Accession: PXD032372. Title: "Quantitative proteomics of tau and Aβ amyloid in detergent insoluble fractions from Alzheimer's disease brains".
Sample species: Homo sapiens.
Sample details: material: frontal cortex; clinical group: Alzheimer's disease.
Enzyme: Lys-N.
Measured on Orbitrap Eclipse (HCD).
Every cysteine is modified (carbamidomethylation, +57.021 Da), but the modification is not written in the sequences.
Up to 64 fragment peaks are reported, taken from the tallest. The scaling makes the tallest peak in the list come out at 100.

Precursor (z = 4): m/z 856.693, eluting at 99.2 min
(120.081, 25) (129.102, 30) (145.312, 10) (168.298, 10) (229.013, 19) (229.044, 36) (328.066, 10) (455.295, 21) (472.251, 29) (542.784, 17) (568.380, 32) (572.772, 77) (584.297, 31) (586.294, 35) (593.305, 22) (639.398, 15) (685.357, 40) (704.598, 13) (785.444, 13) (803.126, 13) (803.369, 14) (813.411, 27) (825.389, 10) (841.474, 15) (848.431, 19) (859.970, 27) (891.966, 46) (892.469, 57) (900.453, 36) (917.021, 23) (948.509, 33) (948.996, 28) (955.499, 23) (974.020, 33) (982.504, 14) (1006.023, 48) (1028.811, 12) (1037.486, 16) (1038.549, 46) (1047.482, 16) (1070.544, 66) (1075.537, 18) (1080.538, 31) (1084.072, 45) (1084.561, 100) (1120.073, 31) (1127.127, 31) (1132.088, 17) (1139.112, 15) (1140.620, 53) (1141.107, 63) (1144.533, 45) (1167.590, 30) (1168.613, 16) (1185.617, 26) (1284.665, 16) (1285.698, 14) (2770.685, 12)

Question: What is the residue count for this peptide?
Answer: It contains 32 residues.

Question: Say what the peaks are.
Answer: 472.251 (y(4)), 586.294 (y(5) +N), 685.357 (y(6) +V), 813.411 (y(7) +Q), 900.453 (y(8) +S), 1047.482 (y(9) +M(ox)), 1144.533 (y(10) +P), 572.772 (y(10)^2), 891.966 (y(16)^2), 948.509 (y(17)^2 +I), 1006.023 (y(18)^2 +D), 1070.544 (y(19)^2 +E), 1120.073 (y(20)^2 +V), 455.295 (b(5)), 568.380 (b(6) +I), 841.474 (b(9) +SEG), 1084.561 (b(11) +NE), 542.784 (b(11)^2), 1185.617 (b(12) +T), 593.305 (b(12)^2), 1284.665 (b(13) +V), 892.469 (b(18)^2), 1084.072 (b(21)^2 +RLN), 1140.620 (b(22)^2 +I), 1080.538 (y(10)-64), 859.970 (y(16)-64^2), 974.020 (y(18)-64^2), 1038.549 (y(19)-64^2), 1167.590 (b(12)-18), 584.297 (b(12)-18^2), 848.431 (b(17)-17^2), 1132.088 (b(22)-17^2)

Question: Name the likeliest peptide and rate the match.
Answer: KGVGIISEGNETVEDIAARLNIPM(ox)SQVNPREA (0.99)

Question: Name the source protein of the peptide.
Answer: Sodium/potassium-transporting ATPase subunit alpha-2 (ATP1A2, P50993), residues 626 to 657.

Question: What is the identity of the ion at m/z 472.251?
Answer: m/z 472.251 = y(4); the last 4 residues (PREA), charge 1+.